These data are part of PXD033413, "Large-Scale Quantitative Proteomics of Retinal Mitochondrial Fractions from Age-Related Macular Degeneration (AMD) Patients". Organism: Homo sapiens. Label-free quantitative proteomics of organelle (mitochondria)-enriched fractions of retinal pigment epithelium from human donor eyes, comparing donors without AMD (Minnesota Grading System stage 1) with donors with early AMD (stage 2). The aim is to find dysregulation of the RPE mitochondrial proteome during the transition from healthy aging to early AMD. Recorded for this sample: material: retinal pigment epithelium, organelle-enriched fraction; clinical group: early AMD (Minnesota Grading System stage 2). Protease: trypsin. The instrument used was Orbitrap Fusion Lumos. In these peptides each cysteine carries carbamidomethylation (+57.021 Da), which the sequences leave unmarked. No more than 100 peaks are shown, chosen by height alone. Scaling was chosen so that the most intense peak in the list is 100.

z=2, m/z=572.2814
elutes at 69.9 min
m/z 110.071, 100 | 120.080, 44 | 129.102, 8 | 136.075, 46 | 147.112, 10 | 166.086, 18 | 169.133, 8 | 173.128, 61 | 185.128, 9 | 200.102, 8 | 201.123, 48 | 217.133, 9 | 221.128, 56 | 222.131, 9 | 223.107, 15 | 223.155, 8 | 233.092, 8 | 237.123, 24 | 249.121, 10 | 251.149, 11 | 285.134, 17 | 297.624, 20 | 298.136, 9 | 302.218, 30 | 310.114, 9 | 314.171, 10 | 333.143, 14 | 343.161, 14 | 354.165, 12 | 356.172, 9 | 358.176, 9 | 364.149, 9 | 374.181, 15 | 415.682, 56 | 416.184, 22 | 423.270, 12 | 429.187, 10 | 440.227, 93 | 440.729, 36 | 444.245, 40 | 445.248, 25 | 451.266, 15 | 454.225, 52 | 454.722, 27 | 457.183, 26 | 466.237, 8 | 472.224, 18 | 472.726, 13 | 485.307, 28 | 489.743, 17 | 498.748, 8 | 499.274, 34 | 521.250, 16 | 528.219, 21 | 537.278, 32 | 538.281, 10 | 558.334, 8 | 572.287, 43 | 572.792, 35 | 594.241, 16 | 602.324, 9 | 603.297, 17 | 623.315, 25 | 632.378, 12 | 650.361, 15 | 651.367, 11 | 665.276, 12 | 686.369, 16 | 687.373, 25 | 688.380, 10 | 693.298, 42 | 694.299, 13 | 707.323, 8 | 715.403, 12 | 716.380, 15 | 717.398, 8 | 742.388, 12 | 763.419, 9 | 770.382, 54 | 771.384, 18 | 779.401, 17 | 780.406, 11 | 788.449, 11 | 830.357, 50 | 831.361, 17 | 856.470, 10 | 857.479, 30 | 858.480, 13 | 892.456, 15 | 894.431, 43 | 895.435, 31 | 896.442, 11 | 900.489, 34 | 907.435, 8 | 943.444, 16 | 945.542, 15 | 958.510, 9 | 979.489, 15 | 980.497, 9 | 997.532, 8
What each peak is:
110.071  imm H
120.080  imm F
166.086  y1
173.128  a2
201.123  b2
237.123  y2
310.114  HGD internal
356.172  y3-H2O
374.181  y3
415.682  y7²⁺
416.184  y7²⁺ 13C
423.270  a4
451.266  b4
454.225  b8²⁺
454.722  b8²⁺ 13C
457.183  HGDF internal
472.224  y8²⁺
472.726  y8²⁺ 13C
489.743  b9²⁺
521.250  y4
623.315  b6
693.298  y6
694.299  y6 13C
742.388  a7
770.382  b7
771.384  b7 13C
830.357  y7
831.361  y7 13C
907.435  b8
943.444  y8
Suggested sequence: SLLHGDFHAF
P(correct): 99%
Mods: none
Molecular formula: C54H74N14O14
Monoisotopic mass: 1142.5509 Da
Precursor mass error: -2.3 ppm
Share of listed intensity explained: 40%
Bond coverage: 7 of 9
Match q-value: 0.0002
From protein: Amino acid transporter heavy chain SLC3A2 (SLC3A2, P08195)
Cleavage: one end was not made by the enzyme
Residues the ladder does not order: S1-L2, G5-D6